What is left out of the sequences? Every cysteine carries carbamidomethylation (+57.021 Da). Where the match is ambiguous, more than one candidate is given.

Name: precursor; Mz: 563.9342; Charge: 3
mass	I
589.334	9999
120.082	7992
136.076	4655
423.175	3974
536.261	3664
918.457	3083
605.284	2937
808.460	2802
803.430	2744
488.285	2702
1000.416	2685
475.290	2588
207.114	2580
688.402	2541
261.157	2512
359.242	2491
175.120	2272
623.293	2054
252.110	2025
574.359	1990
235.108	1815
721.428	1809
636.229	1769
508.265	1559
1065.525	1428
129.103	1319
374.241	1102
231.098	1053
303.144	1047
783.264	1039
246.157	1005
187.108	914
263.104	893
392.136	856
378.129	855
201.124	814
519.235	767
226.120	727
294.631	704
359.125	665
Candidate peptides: {"YNDENM[+15.9949]VSFVTLNK": 0.99}
Molecular formula: C73H112N18O26S | Mass error: +5.4 ppm | Neutral mass: 1688.781 Da
Peak labels: y2+ 261.16, y3+ 374.24, y4+ 475.29, y5+ 574.36, y6+ 721.43, y7+ 808.46, b5+ 636.23, b6+ 783.26, y1-H2O+ 129.10, imm. F 120.08, imm. Y 136.08

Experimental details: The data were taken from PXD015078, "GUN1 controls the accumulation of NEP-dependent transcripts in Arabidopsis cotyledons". Sample organism: Arabidopsis thaliana. Soluble protein extracts from 6-day-old seedlings grown on plates with or without the plastid translation inhibitor lincomycin were analysed by DDA proteomics to find chloroplast transit peptide fragments. Wild type and gun1 mutants were compared; the runs here are wild type (Col-0) only. The sample: strain: Col-0; genotype: wild type; material: seedlings (cotyledons); treatment: lincomycin; time: 6 days after sowing; extract: soluble protein fraction. The proteins underwent trypsin digestion. Acquired on Q Exactive.